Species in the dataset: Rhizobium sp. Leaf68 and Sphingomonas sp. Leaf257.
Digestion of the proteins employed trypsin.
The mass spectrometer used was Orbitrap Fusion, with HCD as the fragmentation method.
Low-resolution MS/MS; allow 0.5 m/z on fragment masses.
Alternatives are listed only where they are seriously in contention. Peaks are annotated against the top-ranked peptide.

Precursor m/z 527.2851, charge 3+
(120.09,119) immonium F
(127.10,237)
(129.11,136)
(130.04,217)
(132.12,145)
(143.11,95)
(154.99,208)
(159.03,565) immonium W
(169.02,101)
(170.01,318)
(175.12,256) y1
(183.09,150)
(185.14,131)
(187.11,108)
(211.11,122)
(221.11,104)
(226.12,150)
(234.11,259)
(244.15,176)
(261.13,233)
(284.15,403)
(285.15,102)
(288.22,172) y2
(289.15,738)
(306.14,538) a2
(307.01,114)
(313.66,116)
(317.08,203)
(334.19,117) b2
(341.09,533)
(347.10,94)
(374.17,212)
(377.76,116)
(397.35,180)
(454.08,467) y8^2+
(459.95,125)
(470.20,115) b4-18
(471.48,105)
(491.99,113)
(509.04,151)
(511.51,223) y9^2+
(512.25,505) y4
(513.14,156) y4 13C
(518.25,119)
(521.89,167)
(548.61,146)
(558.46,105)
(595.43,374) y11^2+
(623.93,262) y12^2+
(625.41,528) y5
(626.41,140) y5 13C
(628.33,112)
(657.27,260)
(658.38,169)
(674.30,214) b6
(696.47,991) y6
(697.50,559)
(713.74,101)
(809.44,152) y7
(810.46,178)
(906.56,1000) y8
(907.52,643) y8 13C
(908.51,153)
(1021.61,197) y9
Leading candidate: WFGPADPIALSHIR (near certain)
Modifications: none
Elemental formula: C75H110N20O18
Calculated monoisotopic mass: 1578.8307 Da
Precursor mass error: +1.8 ppm
Share of listed intensity explained: 48%
Cleavages seen: 10 of 13
Measured neutral mass: 1578.833 Da
Stretches of unproven order: W1-F2, P4-A5, S11-H12